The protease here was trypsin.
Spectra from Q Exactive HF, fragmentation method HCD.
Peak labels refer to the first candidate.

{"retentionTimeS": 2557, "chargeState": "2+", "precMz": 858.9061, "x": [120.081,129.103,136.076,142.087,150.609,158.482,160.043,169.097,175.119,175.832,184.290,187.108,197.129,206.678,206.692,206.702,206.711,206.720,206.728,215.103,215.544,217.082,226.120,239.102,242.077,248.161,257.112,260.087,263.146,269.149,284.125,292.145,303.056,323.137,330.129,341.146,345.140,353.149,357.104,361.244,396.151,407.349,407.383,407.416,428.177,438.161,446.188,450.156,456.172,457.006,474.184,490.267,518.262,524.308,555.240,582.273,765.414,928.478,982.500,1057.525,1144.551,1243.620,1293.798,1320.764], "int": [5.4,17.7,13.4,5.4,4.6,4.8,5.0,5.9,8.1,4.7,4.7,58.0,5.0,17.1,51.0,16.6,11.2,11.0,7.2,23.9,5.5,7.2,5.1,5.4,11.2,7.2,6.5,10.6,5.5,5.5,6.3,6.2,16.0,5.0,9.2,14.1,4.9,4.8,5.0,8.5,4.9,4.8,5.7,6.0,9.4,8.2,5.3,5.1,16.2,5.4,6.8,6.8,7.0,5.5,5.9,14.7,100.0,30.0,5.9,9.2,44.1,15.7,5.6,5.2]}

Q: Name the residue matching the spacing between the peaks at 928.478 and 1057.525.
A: The interval measures 129.047 and matches glutamate (E), residue mass 129.043.

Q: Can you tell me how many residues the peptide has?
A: 16 residues in total.

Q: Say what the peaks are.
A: y2 +TK at 248.161 | y3 +L at 361.244 | y4 +Y at 524.308 | y7 +PGS at 765.414 | y8 +Y at 928.478 | y9 +E at 1057.525 | y10 +S at 1144.551 | y11 +V at 1243.620 | b2 +DV at 215.103 | b3 +D at 330.129 | b5 +GS at 474.184 | y1-H2O at 129.103 | b5-H2O at 456.172 | b6-H2O at 555.240 | a2 at 187.108 | a5 at 446.188 | SE internal at 217.082 | DGS-H2O internal at 242.077 | DGS internal at 260.087 | PGSYL internal at 518.262 | Imm-Y at 136.076

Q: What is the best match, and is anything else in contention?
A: DVDGSVSEYPGSYLTK
Match probability: 0.99

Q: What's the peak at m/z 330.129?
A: The ion b3 gives the peak at m/z 330.129; it corresponds to the first 3 residues (DVD), charge 1+.

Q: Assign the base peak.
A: The peak at m/z 765.414 belongs to y7, i.e. the last 7 residues (PGSYLTK), charge 1+.